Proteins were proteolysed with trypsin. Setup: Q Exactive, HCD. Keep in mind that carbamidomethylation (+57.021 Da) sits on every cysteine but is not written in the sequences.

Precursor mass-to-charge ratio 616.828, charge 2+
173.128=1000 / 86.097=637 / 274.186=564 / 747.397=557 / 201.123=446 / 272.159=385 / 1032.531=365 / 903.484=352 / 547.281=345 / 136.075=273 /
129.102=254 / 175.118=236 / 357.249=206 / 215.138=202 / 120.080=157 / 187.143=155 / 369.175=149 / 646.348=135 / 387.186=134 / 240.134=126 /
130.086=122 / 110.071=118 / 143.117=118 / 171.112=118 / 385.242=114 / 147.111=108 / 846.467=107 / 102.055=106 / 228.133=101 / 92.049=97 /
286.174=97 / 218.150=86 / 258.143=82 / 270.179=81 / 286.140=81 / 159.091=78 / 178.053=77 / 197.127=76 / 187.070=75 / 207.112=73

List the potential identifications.
SLEGVTVGTDVR, 99%

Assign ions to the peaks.
86.097 imm L/I; 102.055 imm E; 173.128 a2; 175.118 y1; 187.070 internal-EG; 201.123 b2; 240.134 internal-GVT-H2O; 258.143 internal-GVT; 274.186 y2; 286.140 internal-EGV; 369.175 b4-H2O; 387.186 b4; 547.281 y5; 646.348 y6; 747.397 y7; 846.467 y8; 903.484 y9; 1032.531 y10

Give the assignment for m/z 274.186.
It is y2 at m/z 274.186: the last 2 residues (VR), charge 1+.